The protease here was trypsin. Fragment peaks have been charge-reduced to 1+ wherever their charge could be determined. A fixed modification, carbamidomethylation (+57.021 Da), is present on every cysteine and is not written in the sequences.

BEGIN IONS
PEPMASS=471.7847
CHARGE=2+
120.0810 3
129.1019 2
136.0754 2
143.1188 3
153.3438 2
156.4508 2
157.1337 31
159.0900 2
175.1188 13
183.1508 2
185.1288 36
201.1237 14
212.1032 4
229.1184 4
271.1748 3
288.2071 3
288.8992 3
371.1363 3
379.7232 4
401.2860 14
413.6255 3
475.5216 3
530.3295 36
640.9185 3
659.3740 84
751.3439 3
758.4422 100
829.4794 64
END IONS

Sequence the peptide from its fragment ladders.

With m/z 471.7847 and charge 2+, the precursor has a neutral mass of 941.555 Da.

Here is the y series, read from the C-terminus and starting from water plus a proton (19.018):
y1 175.1188: +156.1010 = R
y2 288.2071: +113.0883 = L/I
y3 401.2860: +113.0789 = L/I
y4 530.3295: +129.0435 = E
y5 659.3740: +129.0445 = E
y6 758.4422: +99.0682 = V
y7 829.4794: +71.0372 = A
Beyond the last y ion, up to the whole peptide (MH+): 113.08 = L/I

The peptide comes out as LAVEELLR, calculated mass 941.555 Da. Caveat: nothing in these steps tells L from I.

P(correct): 99%
Peaks accounted for: 758.4422 y6; 659.3740 y5; 829.4794 y7; 185.1288 b2; 530.3295 y4; 157.1337 a2; 401.2860 y3; 201.1237 internal VE-28; 175.1188 y1; 229.1184 internal VE; 379.7232 y6(2+); 271.1748 y2-17; 288.2071 y2